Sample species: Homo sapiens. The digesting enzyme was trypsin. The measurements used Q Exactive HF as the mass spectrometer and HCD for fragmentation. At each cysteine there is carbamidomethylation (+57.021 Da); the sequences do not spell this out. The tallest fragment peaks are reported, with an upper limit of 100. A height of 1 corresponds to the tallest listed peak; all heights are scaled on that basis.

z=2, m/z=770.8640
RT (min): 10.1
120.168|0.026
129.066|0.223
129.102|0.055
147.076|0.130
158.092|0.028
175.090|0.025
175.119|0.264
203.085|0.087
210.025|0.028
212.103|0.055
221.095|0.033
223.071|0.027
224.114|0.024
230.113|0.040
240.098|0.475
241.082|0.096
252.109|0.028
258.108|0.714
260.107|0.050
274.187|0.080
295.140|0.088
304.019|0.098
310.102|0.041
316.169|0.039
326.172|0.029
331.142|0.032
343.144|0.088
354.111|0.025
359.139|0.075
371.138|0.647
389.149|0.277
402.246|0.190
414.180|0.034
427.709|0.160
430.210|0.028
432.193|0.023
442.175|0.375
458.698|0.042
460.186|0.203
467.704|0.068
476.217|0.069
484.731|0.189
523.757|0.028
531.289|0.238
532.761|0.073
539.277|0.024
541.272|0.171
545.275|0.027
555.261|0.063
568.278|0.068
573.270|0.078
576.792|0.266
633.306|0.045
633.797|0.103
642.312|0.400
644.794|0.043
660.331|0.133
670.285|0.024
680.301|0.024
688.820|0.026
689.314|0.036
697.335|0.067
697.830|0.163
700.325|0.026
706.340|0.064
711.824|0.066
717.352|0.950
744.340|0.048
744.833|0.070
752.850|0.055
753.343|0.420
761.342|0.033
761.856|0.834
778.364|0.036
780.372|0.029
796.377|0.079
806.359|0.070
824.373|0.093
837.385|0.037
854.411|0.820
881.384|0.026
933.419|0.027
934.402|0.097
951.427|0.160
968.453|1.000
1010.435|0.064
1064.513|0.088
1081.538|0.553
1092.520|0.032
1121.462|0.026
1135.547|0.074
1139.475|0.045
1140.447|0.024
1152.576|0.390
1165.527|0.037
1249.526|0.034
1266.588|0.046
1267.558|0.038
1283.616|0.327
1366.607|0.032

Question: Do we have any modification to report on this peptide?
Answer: No modifications to list.

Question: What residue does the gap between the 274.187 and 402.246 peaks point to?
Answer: A difference of 128.059 is observed; it matches glutamine (Q), residue mass 128.059.

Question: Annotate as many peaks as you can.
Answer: 175.12 = y1+; 274.19 = y2+; 402.25 = y3+; 531.29 = y4+; 660.33 = y5+; 717.35 = y6+; 854.41 = y7+; 427.71 = y7++; 968.45 = y8+; 484.73 = y8++; 1081.54 = y9+; 541.27 = y9++; 1152.58 = y10+; 576.79 = y10++; 1283.62 = y11+; 642.31 = y11++; 706.34 = y12++; 258.11 = b2+; 389.15 = b3+; 460.19 = b4+; 573.27 = b5+; 824.37 = b7+; 1010.44 = b9+; 1139.48 = b10+; 1366.61 = b12+; 158.09 = y1-NH3+; 700.33 = y6-NH3+; 837.39 = y7-NH3+; 951.43 = y8-NH3+; 476.22 = y8-NH3++; 1064.51 = y9-NH3+; 532.76 = y9-NH3++; 1135.55 = y10-NH3+; 568.28 = y10-NH3++; 1266.59 = y11-NH3+; 633.31 = y11-H2O++; 633.80 = y11-NH3++; 697.34 = y12-H2O++; 697.83 = y12-NH3++; 240.10 = b2-H2O+; 241.08 = b2-NH3+; 371.14 = b3-H2O+; 442.18 = b4-H2O+; 555.26 = b5-H2O+; 670.29 = b6-NH3+; 806.36 = b7-H2O+; 432.19 = b8-H2O++; 1121.46 = b10-H2O+; 1249.53 = b11-H2O+; 230.11 = a2+; 545.28 = a5+; 796.38 = a7+; 761.86 = parent-H2O++; 175.09 = int MA-CO; 203.09 = int MA; 224.11 = int NH-CO; 252.11 = int NH; 260.11 = int QM; 316.17 = int MAL; 331.14 = int QMA; 430.21 = int MALN

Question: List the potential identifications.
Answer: EQMALNHGEEQVR (99%)

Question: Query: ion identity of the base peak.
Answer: What appears at m/z 968.453 is y8+, namely the last 8 residues (NHGEEQVR), charge 1+.

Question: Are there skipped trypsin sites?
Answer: No, none.